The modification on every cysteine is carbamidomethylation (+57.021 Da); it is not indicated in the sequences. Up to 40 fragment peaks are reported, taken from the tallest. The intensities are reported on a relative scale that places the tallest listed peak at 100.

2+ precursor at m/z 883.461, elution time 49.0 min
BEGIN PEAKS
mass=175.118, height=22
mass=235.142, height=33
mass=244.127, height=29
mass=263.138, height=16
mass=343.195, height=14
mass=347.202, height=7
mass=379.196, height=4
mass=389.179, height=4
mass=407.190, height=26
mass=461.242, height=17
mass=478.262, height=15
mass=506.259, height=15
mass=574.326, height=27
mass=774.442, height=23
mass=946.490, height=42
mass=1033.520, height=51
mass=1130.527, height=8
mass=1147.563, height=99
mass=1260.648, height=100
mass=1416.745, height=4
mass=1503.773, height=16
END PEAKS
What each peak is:
175.118,y1
235.142,a2
244.127,int SGV
263.138,b2
347.202,y3
379.196,a4
389.179,b4-H2O
407.190,b4
461.242,y4
478.262,a5
506.259,b5
574.326,y5
774.442,y7
946.490,y9
1033.520,y10
1130.527,y11-NH3
1147.563,y11
1260.648,y12
1416.745,y14
1503.773,y15
Putative peptide: VYSGVLNSGDTVLNATR
ID confidence: secure
Modifications: none | Chemical formula: C75H124N22O27 | Intensity explained: 98% | Bond coverage: 12 of 16 | Precursor neutral mass: 1764.907 Da

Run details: The protease used was trypsin. Spectrometer: Q Exactive.